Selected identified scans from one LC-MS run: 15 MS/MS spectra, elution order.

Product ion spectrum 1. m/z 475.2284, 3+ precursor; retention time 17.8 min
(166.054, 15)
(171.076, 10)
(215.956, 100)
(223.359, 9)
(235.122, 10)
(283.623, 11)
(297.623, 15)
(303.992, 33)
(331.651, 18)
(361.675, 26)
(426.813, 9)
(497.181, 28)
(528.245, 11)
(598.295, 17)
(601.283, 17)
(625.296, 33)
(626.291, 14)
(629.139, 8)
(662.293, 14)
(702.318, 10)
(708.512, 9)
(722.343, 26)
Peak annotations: 528.245 (y4) | 625.296 (y5 +P) | 722.343 (y6 +P) | 361.675 (y6++) | 601.283 (b5) | 702.318 (b6 +T) | 235.122 (b4-NH3++)
Top hit: KLDEDTPPHEDK
Probability correct: 0.90

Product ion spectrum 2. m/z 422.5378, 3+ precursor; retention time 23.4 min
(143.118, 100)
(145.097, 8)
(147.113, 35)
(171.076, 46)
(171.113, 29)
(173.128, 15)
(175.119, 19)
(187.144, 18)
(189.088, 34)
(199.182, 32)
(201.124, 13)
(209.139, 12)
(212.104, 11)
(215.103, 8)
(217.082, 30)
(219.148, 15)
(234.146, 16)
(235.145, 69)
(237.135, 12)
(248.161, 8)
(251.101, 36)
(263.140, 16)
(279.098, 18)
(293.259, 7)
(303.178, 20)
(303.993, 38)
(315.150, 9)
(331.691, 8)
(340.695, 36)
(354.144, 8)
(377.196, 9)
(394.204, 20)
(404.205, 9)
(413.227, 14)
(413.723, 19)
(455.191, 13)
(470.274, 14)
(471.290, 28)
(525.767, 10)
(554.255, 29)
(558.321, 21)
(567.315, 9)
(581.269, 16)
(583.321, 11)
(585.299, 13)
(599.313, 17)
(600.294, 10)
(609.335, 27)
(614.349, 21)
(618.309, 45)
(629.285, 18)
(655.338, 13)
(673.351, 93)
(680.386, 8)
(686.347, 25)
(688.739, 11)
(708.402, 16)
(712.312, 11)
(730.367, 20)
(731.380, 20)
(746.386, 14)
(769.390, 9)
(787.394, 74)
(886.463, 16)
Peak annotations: 147.113 (y1 +K) | 234.146 (y2 +S) | 470.274 (y4 +HV) | 585.299 (y5 +D) | 686.347 (y6 +T) | 787.394 (y7 +T) | 394.204 (y7++) | 886.463 (y8 +V) | 217.082 (b2 +TD) | 769.390 (y7-H2O) | 189.088 (a2)
Top hit: TDYVTTDHVSK
Probability correct: 0.99

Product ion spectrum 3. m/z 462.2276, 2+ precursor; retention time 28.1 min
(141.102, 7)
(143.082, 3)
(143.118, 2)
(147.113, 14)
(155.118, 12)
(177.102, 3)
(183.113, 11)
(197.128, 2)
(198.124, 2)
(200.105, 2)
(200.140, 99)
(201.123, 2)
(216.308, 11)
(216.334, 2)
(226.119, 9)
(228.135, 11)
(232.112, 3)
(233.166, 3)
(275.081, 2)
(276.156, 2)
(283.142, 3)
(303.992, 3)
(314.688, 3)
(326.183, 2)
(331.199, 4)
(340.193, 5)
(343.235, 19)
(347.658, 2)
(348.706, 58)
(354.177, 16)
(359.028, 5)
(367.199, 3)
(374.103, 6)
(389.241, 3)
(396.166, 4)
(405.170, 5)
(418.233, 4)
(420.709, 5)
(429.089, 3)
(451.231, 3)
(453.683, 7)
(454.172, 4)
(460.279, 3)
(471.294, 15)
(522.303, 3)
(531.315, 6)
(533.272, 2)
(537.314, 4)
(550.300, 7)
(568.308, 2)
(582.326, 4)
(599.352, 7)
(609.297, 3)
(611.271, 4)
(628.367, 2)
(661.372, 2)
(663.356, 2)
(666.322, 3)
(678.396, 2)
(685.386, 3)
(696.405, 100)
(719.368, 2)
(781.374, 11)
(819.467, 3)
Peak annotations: 147.113 (y1 +K) | 367.199 (y3 +YG) | 611.271 (y5 +ED) | 781.374 (y7 +GL) | 143.082 (b2 +AA) | 200.105 (b3 +G)
Top hit: AAGLEDYGK
Probability correct: 0.90

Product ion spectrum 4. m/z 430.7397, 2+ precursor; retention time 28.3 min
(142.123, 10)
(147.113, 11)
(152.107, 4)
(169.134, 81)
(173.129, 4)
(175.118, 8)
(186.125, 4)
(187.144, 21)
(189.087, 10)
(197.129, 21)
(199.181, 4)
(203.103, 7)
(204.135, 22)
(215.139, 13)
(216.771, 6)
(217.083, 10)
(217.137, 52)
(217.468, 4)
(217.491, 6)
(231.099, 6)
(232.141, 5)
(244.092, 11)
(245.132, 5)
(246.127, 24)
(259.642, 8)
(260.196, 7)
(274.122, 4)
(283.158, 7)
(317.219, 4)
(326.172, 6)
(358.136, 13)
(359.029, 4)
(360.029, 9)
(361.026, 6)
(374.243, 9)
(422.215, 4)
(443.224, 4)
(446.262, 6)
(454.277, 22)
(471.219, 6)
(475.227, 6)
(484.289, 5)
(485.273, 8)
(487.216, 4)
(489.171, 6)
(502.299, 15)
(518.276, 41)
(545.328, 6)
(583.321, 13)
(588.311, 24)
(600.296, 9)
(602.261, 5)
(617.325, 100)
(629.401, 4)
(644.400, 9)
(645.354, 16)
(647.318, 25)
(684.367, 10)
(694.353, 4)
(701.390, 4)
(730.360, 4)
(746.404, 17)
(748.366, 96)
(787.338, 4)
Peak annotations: 147.113 (y1 +K) | 204.135 (y2 +G) | 446.262 (y4 +LE) | 545.328 (y5 +V) | 644.400 (y6 +V) | 217.083 (b2 +SE) | 186.125 (y2-H2O) | 189.087 (a2)
Top hit: SEVVLEGK
Probability correct: 0.90

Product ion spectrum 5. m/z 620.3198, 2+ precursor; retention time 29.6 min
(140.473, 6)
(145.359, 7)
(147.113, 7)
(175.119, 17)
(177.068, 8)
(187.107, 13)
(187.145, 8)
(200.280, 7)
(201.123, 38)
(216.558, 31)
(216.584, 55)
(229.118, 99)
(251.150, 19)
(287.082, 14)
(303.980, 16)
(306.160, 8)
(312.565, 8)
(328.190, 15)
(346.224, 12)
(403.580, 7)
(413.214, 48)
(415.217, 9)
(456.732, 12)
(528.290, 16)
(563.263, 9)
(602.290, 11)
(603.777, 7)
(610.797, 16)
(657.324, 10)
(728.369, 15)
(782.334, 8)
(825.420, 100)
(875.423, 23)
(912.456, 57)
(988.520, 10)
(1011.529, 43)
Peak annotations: 175.119 (y1 +R) | 528.290 (y5) | 657.324 (y6 +E) | 728.369 (y7 +A) | 825.420 (y8 +P) | 413.214 (y8++) | 912.456 (y9 +S) | 456.732 (y9++) | 1011.529 (y10 +V) | 229.118 (b2 +VE) | 328.190 (b3 +V) | 415.217 (b4 +S) | 201.123 (a2) | 187.107 (internal VS)
Top hit: VEVSPAEAQGPR
Probability correct: 0.99

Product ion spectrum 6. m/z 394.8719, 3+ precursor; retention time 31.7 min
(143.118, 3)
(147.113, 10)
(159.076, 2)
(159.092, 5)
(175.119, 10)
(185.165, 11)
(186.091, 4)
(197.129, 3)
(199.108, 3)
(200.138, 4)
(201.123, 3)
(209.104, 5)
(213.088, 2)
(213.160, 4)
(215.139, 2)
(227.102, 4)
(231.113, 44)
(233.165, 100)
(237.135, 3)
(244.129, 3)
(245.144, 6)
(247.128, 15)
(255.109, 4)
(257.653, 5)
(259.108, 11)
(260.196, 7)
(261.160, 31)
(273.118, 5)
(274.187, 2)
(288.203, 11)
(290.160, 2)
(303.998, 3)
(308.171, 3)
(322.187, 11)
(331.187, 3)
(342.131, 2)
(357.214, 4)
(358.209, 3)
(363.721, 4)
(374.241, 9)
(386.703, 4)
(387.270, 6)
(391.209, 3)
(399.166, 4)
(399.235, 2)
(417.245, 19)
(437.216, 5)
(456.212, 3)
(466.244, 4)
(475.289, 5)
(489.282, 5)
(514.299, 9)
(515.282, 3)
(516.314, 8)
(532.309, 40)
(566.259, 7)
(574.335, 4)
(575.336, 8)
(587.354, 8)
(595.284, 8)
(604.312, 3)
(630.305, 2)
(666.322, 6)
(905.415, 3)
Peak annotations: 175.119 (y1 +R) | 322.187 (y2 +F) | 437.216 (y3 +D) | 237.135 (b2 +VH) | 391.209 (b4 +GP) | 630.305 (b6-NH3)
Top hit: VHGPQQVDFR
Probability correct: 0.90

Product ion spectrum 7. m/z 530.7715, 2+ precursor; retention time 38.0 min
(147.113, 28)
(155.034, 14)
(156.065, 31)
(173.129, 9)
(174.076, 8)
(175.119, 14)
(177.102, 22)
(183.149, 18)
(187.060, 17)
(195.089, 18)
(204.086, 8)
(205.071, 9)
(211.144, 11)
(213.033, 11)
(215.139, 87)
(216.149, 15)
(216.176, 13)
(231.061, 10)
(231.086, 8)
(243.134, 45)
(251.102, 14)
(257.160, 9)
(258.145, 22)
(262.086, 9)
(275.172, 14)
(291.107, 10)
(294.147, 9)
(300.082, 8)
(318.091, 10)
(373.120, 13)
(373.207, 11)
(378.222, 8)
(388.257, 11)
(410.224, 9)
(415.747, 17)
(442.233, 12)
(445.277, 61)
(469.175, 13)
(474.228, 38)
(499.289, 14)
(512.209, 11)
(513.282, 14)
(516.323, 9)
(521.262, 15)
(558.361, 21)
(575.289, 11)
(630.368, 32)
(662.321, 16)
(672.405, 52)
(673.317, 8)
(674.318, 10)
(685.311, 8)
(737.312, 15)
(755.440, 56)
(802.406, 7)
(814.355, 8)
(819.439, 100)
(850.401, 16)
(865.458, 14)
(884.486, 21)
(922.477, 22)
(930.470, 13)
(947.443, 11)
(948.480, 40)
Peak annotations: 147.113 (y1 +K) | 294.147 (y2 +M[+15.9949]) | 737.312 (y6) | 850.401 (y7 +L) | 947.443 (y8 +P) | 474.228 (y8++) | 211.144 (b2 +IP) | 673.317 (y6-CH4SO) | 442.233 (y8-CH4SO++) | 183.149 (a2)
Top hit: IPLDVNDM[+15.9949]K
Probability correct: 0.90

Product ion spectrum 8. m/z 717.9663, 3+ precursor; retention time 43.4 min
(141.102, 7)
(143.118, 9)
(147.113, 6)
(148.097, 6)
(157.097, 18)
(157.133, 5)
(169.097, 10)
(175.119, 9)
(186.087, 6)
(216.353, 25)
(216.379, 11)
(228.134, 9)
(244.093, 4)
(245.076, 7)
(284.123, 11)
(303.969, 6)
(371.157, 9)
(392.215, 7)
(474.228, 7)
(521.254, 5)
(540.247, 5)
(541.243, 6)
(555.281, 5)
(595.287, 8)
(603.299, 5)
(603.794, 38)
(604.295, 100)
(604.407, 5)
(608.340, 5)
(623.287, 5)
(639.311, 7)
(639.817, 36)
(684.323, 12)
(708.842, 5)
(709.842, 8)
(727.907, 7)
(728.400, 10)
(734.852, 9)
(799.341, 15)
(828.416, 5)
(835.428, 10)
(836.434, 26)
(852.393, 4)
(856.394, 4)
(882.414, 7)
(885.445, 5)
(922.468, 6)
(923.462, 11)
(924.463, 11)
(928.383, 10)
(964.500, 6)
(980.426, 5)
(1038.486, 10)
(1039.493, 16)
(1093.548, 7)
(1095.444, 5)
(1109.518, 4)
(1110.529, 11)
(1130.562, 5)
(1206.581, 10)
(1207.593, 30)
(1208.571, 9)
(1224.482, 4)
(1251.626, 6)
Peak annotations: 147.113 (y1 +K) | 392.215 (y4 +SSA) | 521.254 (y5 +E) | 684.323 (y6 +Y) | 799.341 (y7 +D) | 928.383 (y8 +E) | 228.134 (b3 +GLG) | 623.287 (b6 +EHE) | 980.426 (b9 +LDE) | 1095.444 (b10 +D) | 1224.482 (b11 +E) | 143.118 (a2)
Top hit: GLGEHELDEDEEDYESSAK
Probability correct: 0.90

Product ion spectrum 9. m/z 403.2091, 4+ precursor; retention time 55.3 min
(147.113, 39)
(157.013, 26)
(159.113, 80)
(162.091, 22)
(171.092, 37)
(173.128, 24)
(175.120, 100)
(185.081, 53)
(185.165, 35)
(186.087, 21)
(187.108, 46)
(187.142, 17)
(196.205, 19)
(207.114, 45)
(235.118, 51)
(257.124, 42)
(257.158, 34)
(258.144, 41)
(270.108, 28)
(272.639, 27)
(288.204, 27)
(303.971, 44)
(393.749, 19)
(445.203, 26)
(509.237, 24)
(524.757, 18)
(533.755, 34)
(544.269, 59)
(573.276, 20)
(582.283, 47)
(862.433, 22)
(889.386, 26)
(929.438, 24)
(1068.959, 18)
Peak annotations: 147.113 (y1 +K) | 544.269 (y5) | 272.639 (y5++) | 929.438 (y8 +TFH) | 533.755 (y9++ +H) | 582.283 (y10++ +P) | 257.158 (y2-H2O) | 258.144 (y2-NH3) | 524.757 (y9-H2O++) | 573.276 (y10-H2O++) | 207.114 (a2) | 270.108 (internal PGD)
Top hit: FSVLPHTFHPGDQK
Probability correct: 0.90

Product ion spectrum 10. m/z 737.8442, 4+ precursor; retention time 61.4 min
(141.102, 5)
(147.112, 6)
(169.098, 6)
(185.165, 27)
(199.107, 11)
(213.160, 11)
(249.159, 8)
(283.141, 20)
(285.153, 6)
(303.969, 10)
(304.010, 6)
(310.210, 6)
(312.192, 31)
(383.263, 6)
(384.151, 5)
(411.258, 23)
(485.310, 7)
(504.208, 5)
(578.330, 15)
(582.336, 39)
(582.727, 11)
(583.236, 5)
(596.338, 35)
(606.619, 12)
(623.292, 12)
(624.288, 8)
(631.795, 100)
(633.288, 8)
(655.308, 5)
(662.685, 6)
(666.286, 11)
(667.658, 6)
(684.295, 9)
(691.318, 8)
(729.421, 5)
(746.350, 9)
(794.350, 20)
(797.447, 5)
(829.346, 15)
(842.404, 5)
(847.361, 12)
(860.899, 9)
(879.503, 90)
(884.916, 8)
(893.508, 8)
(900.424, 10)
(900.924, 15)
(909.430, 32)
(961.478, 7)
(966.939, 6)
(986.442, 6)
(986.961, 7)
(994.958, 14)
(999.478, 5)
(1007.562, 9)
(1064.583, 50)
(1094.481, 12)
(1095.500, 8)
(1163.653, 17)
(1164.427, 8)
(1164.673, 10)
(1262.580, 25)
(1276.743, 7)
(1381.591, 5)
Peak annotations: 147.112 (y1 +K) | 797.447 (y6) | 860.899 (y14++) | 909.430 (y15++ +P) | 606.619 (y15+++) | 994.958 (y17++ +GN) | 684.295 (b6) | 847.361 (b7 +Y) | 900.424 (y15-H2O++) | 900.924 (y15-NH3++) | 986.442 (y17-NH3++) | 283.141 (b3-H2O) | 504.208 (b5-NH3) | 666.286 (b6-H2O) | 829.346 (b7-H2O)
Top hit: QATYGYYLGNPTEFQDTSDHHTFKK
Probability correct: 0.90
Probable second peptide in the scan: TPIVGQPSIPGGPVR (2+), giving 199.107 (b2) | 312.192 (b3) | 411.258 (b4) | 582.336 (y6) | 596.338 (b6) | 879.503 (y9) | 893.508 (b9) | 1007.562 (y10) | 1064.583 (y11) | 1163.653 (y12) | 1276.743 (y13)

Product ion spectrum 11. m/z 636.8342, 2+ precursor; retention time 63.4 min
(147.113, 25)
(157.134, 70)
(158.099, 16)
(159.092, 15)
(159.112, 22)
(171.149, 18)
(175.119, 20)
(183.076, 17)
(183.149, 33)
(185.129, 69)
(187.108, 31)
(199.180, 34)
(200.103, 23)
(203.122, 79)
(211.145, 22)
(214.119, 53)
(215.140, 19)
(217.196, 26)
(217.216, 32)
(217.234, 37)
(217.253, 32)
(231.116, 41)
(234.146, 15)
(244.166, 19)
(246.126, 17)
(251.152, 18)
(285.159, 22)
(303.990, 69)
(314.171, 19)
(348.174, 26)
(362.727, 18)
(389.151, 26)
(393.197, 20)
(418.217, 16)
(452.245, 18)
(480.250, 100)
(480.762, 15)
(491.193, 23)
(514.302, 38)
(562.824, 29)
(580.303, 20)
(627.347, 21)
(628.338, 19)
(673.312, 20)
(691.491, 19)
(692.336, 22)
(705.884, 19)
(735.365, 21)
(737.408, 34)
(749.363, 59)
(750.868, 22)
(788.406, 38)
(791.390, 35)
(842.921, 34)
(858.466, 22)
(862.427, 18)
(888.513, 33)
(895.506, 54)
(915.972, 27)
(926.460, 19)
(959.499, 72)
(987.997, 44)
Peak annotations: 175.119 (y1 +R) | 393.197 (y3 +AM[+15.9949]) | 692.336 (y6 +GLE) | 749.363 (y7 +G) | 959.499 (y9 +PL) | 480.250 (y9++) | 185.129 (b2 +AL) | 314.171 (b3 +E) | 628.338 (y6-CH4SO) | 895.506 (y9-CH4SO) | 157.134 (a2)
Top hit: ALEPLGGLEAM[+15.9949]R
Probability correct: 0.99

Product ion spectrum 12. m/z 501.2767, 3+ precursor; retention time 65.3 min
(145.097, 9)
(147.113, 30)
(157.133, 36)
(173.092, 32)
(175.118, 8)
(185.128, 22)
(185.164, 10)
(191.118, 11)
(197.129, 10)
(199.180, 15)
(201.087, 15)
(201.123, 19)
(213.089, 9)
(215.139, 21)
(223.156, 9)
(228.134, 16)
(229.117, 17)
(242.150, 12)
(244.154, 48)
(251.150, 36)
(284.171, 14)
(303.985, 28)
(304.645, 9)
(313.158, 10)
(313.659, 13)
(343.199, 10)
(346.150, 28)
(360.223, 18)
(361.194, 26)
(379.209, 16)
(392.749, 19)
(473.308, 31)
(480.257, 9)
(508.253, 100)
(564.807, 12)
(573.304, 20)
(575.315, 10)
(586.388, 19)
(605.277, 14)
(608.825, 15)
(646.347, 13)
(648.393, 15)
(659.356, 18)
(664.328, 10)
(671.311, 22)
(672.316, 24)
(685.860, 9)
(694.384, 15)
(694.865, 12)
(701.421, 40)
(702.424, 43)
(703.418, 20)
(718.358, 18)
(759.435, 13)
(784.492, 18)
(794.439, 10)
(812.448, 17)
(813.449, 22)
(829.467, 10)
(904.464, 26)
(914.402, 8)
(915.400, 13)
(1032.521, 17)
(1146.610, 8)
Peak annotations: 147.113 (y1 +K) | 605.277 (y5) | 718.358 (y6 +L) | 608.825 (y10++) | 694.865 (y12++ +AT) | 185.128 (b2 +LA) | 685.860 (y12-H2O++) | 157.133 (a2)
Top hit: LATELQKLEEAEK
Probability correct: 0.90
Probable second peptide in the scan: HLQEYQDLLNVK (3+), giving 251.150 (b2) | 360.223 (y3) | 379.209 (b3) | 473.308 (y4) | 508.253 (b4) | 586.388 (y5) | 671.311 (b5) | 701.421 (y6) | 914.402 (b7)

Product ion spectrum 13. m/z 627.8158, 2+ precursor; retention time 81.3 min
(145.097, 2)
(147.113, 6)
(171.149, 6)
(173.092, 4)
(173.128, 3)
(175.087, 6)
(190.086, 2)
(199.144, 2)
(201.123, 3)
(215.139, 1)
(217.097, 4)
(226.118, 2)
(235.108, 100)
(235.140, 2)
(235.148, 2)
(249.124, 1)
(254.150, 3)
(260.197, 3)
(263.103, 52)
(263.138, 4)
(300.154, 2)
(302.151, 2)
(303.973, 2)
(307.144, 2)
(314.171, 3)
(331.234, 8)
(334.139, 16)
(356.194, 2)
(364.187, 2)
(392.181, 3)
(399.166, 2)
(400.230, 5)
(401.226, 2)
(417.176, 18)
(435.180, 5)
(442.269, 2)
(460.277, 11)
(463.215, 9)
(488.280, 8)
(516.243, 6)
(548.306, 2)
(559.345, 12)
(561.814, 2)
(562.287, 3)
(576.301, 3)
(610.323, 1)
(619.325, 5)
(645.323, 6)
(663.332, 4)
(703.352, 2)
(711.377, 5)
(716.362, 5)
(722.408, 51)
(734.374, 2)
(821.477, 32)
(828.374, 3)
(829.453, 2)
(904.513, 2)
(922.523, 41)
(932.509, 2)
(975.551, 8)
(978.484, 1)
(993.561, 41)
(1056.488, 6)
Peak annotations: 147.113 (y1 +K) | 307.144 (y2 +C[+57.0215]) | 828.374 (y6) | 1056.488 (y8 +DI) | 199.144 (b2 +VV) | 314.171 (b3 +D) | 171.149 (a2)
Top hit: VVDIYNLMC[+57.0215]K
Probability correct: 0.90
Probable second peptide in the scan: DFATVYVEAIK (2+), giving 260.197 (y2) | 263.103 (b2) | 331.234 (y3) | 334.139 (b3) | 460.277 (y4) | 559.345 (y5) | 722.408 (y6) | 821.477 (y7) | 922.523 (y8) | 993.561 (y9)

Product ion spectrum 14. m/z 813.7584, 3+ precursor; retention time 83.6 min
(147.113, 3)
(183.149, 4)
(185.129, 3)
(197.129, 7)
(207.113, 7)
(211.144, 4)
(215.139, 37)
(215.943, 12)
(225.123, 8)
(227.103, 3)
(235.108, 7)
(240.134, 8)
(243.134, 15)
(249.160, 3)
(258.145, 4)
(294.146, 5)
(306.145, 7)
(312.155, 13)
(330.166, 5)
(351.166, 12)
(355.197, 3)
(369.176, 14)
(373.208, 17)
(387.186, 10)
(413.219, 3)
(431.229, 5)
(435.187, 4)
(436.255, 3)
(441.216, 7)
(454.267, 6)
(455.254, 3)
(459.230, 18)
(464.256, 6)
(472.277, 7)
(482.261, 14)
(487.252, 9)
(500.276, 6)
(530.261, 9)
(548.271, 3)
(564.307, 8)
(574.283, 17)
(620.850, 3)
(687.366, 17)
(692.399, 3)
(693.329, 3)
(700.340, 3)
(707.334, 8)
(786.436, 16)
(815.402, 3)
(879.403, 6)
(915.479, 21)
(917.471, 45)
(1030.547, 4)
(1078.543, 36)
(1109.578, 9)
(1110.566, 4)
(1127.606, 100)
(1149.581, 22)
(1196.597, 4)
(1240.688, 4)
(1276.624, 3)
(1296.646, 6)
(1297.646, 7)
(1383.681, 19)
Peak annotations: 147.113 (y1 +K) | 441.216 (y3 +MY) | 700.340 (y6 +GTT) | 1109.578 (y10) | 1196.597 (y11 +S) | 185.129 (b2 +IA) | 707.334 (y13-NH3++)
Top hit: IAALQSAGVVVSM[+15.9949]SPAQLGTTMYK
Probability correct: 0.90
Probable second peptide in the scan: EISFAYEVLSNPEK (2+), giving 243.134 (b2) | 330.166 (b3) | 373.208 (y3) | 487.252 (y4) | 548.271 (b5) | 574.283 (y5) | 687.366 (y6) | 786.436 (y7) | 915.479 (y8) | 1078.543 (y9) | 1149.581 (y10) | 1296.646 (y11) | 1383.681 (y12)

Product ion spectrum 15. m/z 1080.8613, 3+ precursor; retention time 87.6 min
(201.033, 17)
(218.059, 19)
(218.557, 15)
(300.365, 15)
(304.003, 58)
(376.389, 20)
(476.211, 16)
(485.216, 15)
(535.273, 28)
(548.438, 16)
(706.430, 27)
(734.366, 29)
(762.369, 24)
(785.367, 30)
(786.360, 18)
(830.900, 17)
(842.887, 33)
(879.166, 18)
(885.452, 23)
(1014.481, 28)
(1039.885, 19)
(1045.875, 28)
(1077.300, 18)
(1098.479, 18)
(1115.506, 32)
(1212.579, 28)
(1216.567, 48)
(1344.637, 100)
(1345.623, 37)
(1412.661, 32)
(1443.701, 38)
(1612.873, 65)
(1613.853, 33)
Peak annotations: 535.273 (y5) | 785.367 (y7 +SY) | 1014.481 (y9 +TQ) | 1115.506 (y10 +T) | 1216.567 (y11 +T) | 1344.637 (y13 +GA) | 1443.701 (y14 +V) | 218.059 (b2 +GC[+57.0215]) | 485.216 (b5 +PAV) | 842.887 (b16++) | 1098.479 (y10-NH3)
Top hit: GC[+57.0215]PAVM[+15.9949]PIDHVYGTLGIVGATTTQSYSDVSK
Probability correct: 0.90

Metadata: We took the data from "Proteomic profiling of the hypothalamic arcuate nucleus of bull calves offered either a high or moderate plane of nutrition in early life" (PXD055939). The sample originates from Bos taurus. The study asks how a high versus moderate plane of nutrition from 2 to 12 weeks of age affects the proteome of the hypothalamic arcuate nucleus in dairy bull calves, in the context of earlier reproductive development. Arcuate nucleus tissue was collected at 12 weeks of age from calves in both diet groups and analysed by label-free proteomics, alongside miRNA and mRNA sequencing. Conditions of this sample: material: hypothalamic arcuate nucleus. Protease used: trypsin. The measurements used Q Exactive HF as the mass spectrometer and HCD for fragmentation.